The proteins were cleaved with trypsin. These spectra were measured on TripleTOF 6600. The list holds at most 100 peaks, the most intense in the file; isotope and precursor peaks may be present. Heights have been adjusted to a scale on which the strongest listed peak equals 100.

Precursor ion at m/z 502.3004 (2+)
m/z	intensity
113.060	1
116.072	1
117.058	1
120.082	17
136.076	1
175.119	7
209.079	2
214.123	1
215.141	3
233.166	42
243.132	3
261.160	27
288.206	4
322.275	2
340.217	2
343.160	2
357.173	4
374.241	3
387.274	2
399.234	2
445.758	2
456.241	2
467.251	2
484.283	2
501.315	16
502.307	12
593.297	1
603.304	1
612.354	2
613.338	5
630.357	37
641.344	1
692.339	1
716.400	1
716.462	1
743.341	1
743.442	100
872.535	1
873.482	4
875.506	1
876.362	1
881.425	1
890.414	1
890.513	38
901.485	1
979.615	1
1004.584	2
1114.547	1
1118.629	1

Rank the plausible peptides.
IFLENVIR
Estimated probability: 99%

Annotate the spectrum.
120.082: imm(F), 175.119: y1, 215.141: int. LE-CO, 233.166: a2, 243.132: int. LE, 261.160: b2, 288.206: y2, 343.160: int. ENV, 374.241: b3, 387.274: y3, 445.758: y7++, 484.283: y4-NH3, 612.354: y5-H2O, 613.338: y5-NH3, 630.357: y5, 716.400: b6, 743.442: y6, 873.482: y7-NH3, 890.513: y7